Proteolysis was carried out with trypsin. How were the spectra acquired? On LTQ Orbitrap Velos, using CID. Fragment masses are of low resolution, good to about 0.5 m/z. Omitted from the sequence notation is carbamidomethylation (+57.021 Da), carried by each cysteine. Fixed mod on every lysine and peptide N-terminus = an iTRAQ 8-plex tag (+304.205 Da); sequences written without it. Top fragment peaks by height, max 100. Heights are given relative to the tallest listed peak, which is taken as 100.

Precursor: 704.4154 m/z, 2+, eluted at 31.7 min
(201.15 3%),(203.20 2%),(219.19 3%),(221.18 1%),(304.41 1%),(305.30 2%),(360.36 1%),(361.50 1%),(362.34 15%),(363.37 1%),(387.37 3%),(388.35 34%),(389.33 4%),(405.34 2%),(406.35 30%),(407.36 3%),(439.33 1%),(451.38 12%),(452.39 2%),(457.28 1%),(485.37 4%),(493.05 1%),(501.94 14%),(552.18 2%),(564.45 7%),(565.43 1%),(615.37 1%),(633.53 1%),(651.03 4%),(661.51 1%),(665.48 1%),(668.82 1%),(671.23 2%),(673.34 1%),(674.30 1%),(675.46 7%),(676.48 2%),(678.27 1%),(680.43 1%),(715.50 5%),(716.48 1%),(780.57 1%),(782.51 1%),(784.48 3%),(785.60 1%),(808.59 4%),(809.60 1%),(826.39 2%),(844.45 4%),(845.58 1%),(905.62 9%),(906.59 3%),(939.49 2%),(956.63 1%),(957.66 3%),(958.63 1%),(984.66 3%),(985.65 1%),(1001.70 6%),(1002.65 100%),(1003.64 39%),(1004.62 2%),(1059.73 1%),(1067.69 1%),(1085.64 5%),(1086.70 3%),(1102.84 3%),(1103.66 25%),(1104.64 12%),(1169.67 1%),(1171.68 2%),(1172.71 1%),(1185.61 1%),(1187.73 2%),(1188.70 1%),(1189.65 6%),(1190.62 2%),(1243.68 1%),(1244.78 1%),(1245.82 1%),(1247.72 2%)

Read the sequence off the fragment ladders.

The precursor at m/z 704.4154 with charge 2+ has a neutral mass of 1406.816 Da.

Beginning at water plus a proton (19.018), read the y ions from the C-terminus:
y1 451.38: +432.36 = K(+304.21)
y2 564.45: +113.07 = L/I
y4 808.59: +244.14 = a gap (could be D + E, or F + P, or L/I + M, or M(+15.99) + P, in either order)
y5 905.62: +97.03 = P
y6 1002.65: +97.03 = P
Remainder from the last y ion to MH+: 405.17 = T with the terminal +304.21

b series, read from the N-terminus, starting from a proton (1.007):
b1 406.35: +405.34 = T with the terminal +304.21
b 715.50: +309.15 = residues left unassigned
b 844.45: +128.95 = E
b 957.66: +113.21 = L/I
Final b -> MH+ less water: 432.15 = K(+304.21)

The complement of y 808.59 lies 115.26 from b 715.50: D

The match is the peptide TPPDEIK. Its calculated mass is 1406.823 Da. Caveat: nothing in these steps tells L from I.

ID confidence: 99%
Assignments:
m/z 1002.65: y6
m/z 1003.64: y6 isotope
m/z 406.35: b1
m/z 501.94: y6 2+
m/z 451.38: y1
m/z 905.62: y5
m/z 564.45: y2
m/z 675.46: y3-H2O
m/z 715.50: b4
m/z 808.59: y4
m/z 485.37: b2-H2O
m/z 844.45: b5
m/z 957.66: b6
m/z 984.66: y6-H2O
m/z 906.59: y5 isotope
m/z 407.36: b1 isotope
m/z 452.39: y1 isotope
m/z 716.48: b4 isotope
m/z 809.60: y4 isotope
m/z 958.63: b6 isotope
m/z 565.43: y2 isotope
m/z 845.58: b5 isotope